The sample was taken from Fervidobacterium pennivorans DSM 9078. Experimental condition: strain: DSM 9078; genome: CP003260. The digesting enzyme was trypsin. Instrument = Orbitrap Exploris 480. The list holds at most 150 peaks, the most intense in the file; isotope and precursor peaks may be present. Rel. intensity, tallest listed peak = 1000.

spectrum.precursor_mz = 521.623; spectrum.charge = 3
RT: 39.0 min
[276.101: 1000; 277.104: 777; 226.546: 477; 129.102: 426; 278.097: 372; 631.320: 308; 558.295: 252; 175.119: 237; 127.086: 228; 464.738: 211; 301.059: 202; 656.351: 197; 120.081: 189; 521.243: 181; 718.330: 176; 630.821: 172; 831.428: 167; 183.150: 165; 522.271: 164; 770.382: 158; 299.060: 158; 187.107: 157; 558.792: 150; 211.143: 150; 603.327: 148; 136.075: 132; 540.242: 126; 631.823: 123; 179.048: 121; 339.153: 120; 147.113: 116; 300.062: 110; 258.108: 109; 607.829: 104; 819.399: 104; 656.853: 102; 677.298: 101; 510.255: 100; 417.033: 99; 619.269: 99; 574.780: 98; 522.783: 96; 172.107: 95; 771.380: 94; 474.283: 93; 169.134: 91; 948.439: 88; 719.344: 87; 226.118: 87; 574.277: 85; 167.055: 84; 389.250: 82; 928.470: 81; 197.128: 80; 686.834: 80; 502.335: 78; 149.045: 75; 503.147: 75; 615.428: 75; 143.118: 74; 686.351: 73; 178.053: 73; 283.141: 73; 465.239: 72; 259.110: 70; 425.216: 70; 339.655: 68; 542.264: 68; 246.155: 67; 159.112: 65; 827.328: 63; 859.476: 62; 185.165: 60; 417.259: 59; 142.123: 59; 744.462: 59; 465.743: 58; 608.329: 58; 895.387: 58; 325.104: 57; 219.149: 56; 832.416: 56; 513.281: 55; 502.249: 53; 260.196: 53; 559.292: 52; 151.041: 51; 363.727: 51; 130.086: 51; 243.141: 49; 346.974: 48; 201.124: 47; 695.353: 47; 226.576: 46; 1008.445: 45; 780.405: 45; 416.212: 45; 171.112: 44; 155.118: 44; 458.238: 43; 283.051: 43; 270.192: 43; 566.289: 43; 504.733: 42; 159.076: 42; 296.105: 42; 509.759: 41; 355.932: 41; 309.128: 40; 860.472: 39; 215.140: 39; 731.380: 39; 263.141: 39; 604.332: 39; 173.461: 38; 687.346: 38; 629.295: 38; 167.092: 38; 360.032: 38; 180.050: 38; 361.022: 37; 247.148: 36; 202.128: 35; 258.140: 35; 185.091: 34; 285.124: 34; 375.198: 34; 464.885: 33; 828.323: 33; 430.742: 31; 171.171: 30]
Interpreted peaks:
147.113,y1 +K
389.250,y3 +NK
502.335,y4 +I
744.462,y6 +EL
859.476,y7 +D
270.192,b2 +RI
417.259,b3 +F
474.283,b4 +G
603.327,b5 +E
819.399,b7 +TD
948.439,b8 +E
129.102,y1-H2O
130.086,y1-NH3
363.727,y6-H2O++
127.086,b2-NH3++
120.081,F immonium
604.332,b5 13C
Top hit: RIFGETDELINKK
Est. probability: 90%
Elemental formula: C69H115N19O22 | Bond coverage: 10 of 12 | Protein match: Triosephosphate isomerase (tpiA, H9UA75) | Stretches of unproven order: R1-I2, N11-K12